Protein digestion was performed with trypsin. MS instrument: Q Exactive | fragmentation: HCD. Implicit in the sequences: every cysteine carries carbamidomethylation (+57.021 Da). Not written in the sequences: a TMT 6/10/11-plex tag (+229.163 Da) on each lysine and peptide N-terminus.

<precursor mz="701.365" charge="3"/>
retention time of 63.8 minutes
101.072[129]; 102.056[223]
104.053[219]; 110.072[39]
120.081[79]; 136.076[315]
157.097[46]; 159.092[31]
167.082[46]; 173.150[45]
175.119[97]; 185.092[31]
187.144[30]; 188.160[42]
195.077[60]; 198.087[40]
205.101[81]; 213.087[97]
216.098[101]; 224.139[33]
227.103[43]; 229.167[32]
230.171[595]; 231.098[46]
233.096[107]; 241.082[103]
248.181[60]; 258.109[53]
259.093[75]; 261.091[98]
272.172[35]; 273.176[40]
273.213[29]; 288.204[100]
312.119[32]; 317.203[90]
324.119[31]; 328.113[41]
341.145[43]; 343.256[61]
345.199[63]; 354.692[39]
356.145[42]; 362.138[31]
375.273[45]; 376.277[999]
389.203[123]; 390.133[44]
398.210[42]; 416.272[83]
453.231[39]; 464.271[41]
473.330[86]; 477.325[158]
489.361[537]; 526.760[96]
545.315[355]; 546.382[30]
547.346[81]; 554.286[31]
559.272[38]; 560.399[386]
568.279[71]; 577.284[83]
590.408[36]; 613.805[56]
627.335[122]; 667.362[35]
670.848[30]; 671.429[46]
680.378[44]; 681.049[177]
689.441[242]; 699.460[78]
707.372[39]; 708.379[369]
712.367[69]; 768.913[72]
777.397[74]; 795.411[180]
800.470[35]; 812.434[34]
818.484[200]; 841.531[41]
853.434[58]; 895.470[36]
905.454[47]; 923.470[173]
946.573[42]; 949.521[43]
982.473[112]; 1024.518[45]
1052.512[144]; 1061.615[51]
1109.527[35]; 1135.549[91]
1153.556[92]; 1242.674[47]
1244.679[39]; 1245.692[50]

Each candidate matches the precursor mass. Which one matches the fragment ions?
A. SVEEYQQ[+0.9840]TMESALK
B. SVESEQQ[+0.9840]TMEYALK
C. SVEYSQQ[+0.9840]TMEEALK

C fits best.

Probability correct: 0.99
Ions assigned: 376.28 [y_1+], 230.17 [tag ion], 489.36 [y_2+], 560.40 [y_3+], 708.38 [b_4+], 545.32 [b_3+], 136.08 [immonium Y], 689.44 [y_4+], 102.06 [immonium E], 104.05 [immonium M], 818.48 [y_5+], 795.41 [b_5+], 923.47 [b_6+], 1052.51 [b_7+], 101.07 [immonium Q], 233.10 [internal TM], 241.08 [internal EE-H2O], 216.10 [internal SQ], 261.09 [internal ME], 213.09 [internal Q[+0.9840]T-H2O], 1153.56 [b_8+], 1135.55 [b_8-H2O+], 317.20 [b_1+], 416.27 [b_2+], 205.10 [internal TM-CO], 259.09 [internal EE], 777.40 [b_5-H2O+], 258.11 [internal QQ[+0.9840]], 905.45 [b_6-H2O+], 671.43 [y_4-H2O+], 231.10 [internal Q[+0.9840]T], 1024.52 [a_7+], 390.13 [internal MEE], 949.52 [y_6+], 198.09 [internal SQ-H2O], 895.47 [a_6+], 800.47 [y_5-H2O+], 362.14 [internal Q[+0.9840]TM]